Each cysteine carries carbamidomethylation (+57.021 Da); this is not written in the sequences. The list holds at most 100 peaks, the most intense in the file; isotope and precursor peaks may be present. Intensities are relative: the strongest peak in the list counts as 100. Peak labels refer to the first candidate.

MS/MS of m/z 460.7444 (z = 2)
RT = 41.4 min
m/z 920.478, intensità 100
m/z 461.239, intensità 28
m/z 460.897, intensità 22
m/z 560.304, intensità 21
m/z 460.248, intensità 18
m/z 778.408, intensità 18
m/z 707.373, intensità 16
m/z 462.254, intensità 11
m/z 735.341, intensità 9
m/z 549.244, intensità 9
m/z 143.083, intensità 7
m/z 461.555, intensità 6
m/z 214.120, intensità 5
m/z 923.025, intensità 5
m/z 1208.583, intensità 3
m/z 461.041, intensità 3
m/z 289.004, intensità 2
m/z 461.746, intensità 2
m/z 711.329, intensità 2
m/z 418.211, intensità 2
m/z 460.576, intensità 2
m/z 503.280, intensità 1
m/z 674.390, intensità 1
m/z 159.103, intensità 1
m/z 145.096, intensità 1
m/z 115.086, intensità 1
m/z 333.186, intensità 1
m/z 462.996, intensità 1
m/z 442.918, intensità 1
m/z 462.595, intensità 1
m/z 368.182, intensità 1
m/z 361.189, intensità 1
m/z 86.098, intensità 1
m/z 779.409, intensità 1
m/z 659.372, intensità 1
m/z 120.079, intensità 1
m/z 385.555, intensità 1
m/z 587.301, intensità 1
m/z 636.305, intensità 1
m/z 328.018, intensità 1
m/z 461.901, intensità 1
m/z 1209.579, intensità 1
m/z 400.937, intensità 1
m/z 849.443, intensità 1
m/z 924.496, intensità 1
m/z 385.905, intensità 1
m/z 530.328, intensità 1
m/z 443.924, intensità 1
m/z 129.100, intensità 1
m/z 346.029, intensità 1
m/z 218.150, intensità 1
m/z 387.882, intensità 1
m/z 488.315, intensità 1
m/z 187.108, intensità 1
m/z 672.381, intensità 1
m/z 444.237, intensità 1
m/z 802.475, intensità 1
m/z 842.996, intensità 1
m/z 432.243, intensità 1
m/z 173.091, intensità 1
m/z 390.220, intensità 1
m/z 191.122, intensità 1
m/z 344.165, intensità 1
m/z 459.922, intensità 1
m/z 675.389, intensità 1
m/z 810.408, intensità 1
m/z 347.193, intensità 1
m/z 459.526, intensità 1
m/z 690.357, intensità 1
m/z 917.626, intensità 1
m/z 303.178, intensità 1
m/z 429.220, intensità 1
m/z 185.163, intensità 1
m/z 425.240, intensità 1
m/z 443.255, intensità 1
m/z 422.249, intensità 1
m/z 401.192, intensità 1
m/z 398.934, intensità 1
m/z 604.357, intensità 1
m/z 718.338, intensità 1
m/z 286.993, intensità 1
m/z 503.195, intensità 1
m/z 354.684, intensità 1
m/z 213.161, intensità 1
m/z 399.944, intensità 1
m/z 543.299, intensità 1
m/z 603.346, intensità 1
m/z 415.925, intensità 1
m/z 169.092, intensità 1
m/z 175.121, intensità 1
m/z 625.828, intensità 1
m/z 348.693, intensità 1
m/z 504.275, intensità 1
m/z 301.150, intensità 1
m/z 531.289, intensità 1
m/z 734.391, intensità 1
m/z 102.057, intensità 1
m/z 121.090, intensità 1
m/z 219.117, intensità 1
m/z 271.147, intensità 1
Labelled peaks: a2 115.09, imm(F) 120.08, b2 143.08, b3 214.12, y2 218.15, b4 361.19, b5 418.21, y4 432.24, y5 503.28, y6 560.30, y7-NH3 690.36, y7 707.37, y8 778.41, y8 13C 779.41, y9 849.44
Potential peptides:
1. AAAFGAVDAK, probability 90%
PTMs: none; Molecular formula: C41H65N11O13; Calculated mass: 919.4763 Da; Precursor error: -2.3 ppm; Bonds covered: 7 of 9; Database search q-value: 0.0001; Residues the ladder does not order: V7-D8, A9-K10

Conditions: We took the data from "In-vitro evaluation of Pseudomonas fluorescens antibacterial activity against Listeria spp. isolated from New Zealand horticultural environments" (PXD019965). Sample species: Pseudomonas fluorescens. Protease: trypsin. The mass spectrometer was TripleTOF 6600.